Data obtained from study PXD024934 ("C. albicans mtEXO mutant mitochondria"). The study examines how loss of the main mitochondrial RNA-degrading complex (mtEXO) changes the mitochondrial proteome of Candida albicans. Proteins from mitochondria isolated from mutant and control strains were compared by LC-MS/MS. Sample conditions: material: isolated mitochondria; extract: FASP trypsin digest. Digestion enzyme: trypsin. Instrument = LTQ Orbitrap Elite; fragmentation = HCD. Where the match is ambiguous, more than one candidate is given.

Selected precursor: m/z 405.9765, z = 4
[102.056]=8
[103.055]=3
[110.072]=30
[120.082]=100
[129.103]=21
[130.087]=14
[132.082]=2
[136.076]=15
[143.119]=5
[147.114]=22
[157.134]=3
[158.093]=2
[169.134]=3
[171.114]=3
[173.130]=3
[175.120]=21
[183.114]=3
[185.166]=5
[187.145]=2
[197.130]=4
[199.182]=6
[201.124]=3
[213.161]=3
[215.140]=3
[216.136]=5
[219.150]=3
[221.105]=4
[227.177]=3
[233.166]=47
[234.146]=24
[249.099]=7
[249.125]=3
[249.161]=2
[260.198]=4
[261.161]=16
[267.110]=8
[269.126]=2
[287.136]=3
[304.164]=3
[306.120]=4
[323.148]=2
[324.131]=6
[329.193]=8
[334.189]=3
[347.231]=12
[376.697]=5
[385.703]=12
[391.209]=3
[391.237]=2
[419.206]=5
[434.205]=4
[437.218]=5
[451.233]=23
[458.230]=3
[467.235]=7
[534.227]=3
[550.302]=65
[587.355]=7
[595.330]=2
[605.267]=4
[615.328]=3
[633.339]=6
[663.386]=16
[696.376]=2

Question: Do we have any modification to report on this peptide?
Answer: Nope.

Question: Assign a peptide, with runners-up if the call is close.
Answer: EHGIPVHYLEVLSK
ID confidence: 99%

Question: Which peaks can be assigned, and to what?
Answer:
147.114,y1
234.146,y2
347.231,y3
267.110,b2
324.131,b3
437.218,b4
633.339,b6
385.703,b7(2+)
467.235,b8(2+)
129.103,y1-18
130.087,y1-17
216.136,y2-18
215.140,y4-17(2+)
249.099,b2-18
306.120,b3-18
419.206,b4-18
615.328,b6-18
376.697,b7-18(2+)
458.230,b8-18(2+)
102.056,a1
334.189,internal-PVH
110.072,imm(H)
136.076,imm(Y)

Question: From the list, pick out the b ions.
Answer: b2, b3, b4, b6, b7 and b8.